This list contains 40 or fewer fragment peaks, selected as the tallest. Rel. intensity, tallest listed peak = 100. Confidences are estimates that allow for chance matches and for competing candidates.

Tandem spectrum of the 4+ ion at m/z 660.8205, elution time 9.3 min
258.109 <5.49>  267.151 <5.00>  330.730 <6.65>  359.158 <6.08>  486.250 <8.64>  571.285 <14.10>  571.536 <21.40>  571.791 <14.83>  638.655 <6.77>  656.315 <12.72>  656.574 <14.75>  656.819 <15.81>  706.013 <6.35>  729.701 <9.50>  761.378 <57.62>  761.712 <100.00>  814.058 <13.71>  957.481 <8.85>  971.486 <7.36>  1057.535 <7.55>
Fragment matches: 971.486 is y9; 486.250 is y9^2; 957.481 is y18^2; 638.655 is y18^3; 761.378 is y22^3; 258.109 is b3 +AEG; 359.158 is b4 +T; 656.315 is prec-18^4; 656.574 is prec-17^4; 656.819 is prec-17^4 13C; 761.712 is y22^3 13C
Candidate: AEGTPAAEGSEQRAEGKPSEQGVAQR
Conf.: 60%

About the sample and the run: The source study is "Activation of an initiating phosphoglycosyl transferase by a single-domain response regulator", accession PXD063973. The sample originates from Myxococcus xanthus DK 1622. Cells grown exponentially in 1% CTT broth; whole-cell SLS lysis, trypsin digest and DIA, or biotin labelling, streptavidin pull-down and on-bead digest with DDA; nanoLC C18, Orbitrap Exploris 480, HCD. Sample conditions: strain: DK1622 background; material: cells. Digestion was done with trypsin. For these measurements the instrument was Orbitrap Exploris 480 and fragmentation was done by HCD.